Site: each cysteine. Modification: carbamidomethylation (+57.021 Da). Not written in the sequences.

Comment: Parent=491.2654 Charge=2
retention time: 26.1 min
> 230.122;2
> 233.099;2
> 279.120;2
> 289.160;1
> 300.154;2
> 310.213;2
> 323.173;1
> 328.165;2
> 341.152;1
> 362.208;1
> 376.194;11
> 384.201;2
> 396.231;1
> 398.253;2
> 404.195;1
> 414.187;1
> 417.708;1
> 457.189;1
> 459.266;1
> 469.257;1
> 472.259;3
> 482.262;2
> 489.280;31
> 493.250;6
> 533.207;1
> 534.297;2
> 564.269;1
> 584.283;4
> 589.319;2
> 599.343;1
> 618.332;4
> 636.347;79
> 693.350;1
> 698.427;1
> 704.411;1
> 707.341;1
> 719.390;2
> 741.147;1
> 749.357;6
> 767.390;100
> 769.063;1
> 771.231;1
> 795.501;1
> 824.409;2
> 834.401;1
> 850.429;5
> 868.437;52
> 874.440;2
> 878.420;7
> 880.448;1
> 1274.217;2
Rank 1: LTMFLSNR (near certain)
Modifications: none; Molecular formula: C43H72N12O12S; Error: +5.0 ppm; Intensity explained: 81%; Backbone bonds with an ion: 6 of 7
Fragment ions: 767.390: y6, 636.347: y5, 868.437: y7, 489.280: y4, 376.194: y3, 493.250: b4, 850.429: y7-H2O, 618.332: y5-H2O, 472.259: y4-NH3, 482.262: precursor-H2O^2+, 384.201: y6^2+, 289.160: y2

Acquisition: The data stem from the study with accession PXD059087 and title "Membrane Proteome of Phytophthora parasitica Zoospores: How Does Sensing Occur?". Source organism: Phytophthora nicotianae. The sample: material: zoospore flagella membrane fraction; time: zoospore stage; medium: V8 liquid medium, then 2% water agar for 7 days, zoospores released in water; extract: membrane-enriched (Mem-PER), SDS-PAGE gel band in-gel tryptic digest. Proteins were digested with trypsin. Acquisition was done on timsTOF Pro.